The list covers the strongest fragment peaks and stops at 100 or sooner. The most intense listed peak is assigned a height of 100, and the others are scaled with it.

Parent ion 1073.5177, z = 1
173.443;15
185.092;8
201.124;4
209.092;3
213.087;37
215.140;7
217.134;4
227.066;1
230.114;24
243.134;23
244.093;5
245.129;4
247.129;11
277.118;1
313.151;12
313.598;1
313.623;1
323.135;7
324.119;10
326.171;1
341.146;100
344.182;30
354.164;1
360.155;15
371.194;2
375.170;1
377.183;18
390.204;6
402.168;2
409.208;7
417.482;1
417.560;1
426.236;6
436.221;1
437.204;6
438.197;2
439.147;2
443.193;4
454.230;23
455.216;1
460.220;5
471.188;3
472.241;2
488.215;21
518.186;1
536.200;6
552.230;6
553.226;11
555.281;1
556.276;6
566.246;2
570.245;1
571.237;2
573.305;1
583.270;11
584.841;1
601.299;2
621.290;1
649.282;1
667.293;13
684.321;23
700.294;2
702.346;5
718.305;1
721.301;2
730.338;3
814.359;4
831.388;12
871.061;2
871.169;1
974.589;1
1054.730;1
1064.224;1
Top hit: LEFPDQPDI 99%
Chemical formula: C49H72N10O17
Calculated mass: 1072.5077 Da
Precursor error: +2.5 ppm
Explained intensity: 55%
Bonds covered: 5 of 8
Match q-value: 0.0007
Protein's organism: Homo sapiens
Order not fixed by the main ion series: L1-E2, P4-D5, D8-I9
Fragment annotation:
215.14 a2
243.13 b2
247.13 y2
326.17 y3-H2O
341.15 int(PDQ)
344.18 y3
360.16 int(FPD)
390.20 b3
438.20 int(PDQP)
454.23 y4-H2O
455.22 y4-NH3
472.24 y4
488.22 int(FPDQ)
553.23 int(PDQPD)
570.25 y5-NH3
667.29 y6-NH3
684.32 y6
702.35 a6
730.34 b6
814.36 y7-NH3
831.39 y7

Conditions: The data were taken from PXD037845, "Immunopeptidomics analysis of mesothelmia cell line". Sample from Homo sapiens. These peptides were analyzed without prior protease digestion. For these measurements the instrument was Orbitrap Fusion.